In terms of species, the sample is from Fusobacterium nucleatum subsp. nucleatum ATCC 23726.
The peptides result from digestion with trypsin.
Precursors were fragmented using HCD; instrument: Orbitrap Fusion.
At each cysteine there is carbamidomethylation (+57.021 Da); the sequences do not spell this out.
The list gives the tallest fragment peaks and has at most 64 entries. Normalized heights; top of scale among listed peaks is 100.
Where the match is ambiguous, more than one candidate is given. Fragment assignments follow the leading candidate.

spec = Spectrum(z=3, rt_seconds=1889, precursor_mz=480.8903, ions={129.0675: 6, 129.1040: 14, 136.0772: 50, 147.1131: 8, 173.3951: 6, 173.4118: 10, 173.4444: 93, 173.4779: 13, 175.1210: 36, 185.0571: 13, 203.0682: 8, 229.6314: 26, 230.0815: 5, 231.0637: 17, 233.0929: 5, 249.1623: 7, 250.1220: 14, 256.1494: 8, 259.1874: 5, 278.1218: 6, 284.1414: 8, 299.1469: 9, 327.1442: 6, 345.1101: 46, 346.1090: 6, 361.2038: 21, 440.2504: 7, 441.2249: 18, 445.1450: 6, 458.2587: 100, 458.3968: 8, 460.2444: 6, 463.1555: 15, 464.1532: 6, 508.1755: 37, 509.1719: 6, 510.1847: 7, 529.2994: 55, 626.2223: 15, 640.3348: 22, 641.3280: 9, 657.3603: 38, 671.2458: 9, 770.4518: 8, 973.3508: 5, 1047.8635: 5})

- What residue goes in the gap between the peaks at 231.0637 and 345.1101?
  The difference is 114.0464, which corresponds to asparagine (N), residue mass 114.0429.

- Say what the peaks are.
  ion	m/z
y1 +R	175.1210
y2 +W	361.2038
y3 +P	458.2587
y3^2	229.6314
y4 +A	529.2994
y5 +Q	657.3603
y6 +L	770.4518
b2 +DD	231.0637
b3 +N	345.1101
b4 +Y	508.1755
b5 +Y	671.2458
y3-18	440.2504
y3-17	441.2249
y5-17	640.3348
a2	203.0682
int DN	230.0815
int PW-28	256.1494
int PW	284.1414
Imm-Y	136.0772

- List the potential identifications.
    DDNYYLQAPWR (confidence 99%)